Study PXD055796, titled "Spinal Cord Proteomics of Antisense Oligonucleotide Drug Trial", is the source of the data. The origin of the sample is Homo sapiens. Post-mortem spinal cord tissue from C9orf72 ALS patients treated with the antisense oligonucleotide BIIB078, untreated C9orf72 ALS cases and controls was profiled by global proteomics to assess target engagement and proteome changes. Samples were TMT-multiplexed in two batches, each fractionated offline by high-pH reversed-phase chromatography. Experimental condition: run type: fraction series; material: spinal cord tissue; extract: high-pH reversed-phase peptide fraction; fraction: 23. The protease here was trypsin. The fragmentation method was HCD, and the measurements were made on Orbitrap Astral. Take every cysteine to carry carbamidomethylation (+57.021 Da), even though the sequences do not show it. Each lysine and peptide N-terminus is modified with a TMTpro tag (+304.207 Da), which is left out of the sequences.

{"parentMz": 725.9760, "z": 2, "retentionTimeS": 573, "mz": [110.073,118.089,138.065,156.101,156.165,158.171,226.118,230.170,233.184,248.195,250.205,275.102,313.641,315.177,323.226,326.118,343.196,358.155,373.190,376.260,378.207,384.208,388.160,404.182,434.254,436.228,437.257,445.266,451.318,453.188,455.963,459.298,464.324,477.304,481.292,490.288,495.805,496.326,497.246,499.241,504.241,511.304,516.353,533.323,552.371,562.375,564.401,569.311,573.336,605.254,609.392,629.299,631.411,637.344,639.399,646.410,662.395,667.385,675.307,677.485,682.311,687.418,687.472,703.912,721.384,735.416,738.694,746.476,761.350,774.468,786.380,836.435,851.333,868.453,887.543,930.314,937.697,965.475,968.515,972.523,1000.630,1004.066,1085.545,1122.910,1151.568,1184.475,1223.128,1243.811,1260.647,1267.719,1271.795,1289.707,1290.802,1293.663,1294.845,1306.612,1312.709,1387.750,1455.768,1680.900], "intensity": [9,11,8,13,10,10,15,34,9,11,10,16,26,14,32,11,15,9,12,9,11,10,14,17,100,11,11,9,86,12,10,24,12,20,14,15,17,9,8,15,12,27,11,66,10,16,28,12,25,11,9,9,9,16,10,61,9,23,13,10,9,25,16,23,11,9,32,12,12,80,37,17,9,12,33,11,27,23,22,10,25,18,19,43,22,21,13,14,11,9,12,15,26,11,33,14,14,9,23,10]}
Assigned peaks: 451.318 [y1 +K] | 564.401 [y2 +L] | 677.485 [y3 +I] | 434.254 [b1 +E] | 533.323 [b2 +V] | 646.410 [b3 +I] | 774.468 [b4 +Q] | 887.543 [b5 +I] | 1000.630 [b6 +L]
Likeliest peptide: EVIQILK, low, 50% / EVIQLIK, low, 50%
Precursor neutral mass: 1449.937 Da